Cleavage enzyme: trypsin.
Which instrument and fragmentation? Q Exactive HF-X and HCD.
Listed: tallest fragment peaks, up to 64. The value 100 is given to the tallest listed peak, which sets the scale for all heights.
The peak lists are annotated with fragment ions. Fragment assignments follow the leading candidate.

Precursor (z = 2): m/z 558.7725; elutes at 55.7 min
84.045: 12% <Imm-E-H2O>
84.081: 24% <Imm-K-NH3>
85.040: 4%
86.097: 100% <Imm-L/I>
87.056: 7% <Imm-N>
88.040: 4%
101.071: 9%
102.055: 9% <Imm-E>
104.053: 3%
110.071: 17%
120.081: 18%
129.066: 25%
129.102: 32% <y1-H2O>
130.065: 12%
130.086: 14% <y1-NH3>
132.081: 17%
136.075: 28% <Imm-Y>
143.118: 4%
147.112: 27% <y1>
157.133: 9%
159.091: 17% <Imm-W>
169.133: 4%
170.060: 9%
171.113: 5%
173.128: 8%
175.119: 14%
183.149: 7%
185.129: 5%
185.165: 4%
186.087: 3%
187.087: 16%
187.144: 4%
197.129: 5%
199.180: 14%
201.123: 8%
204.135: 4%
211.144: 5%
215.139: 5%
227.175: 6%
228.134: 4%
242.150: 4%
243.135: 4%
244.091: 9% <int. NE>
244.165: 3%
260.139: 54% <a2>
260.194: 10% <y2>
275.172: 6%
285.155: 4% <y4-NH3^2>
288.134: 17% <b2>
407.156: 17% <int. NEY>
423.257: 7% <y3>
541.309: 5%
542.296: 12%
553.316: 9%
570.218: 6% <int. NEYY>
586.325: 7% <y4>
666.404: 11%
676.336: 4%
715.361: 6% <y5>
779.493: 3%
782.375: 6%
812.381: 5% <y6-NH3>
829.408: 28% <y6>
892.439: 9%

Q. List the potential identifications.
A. TWNEYYLK
Reliability: firm, 99%
Competing matches: -

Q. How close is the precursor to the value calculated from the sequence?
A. With a calculated m/z of 558.7717, the error comes to +1.5 ppm.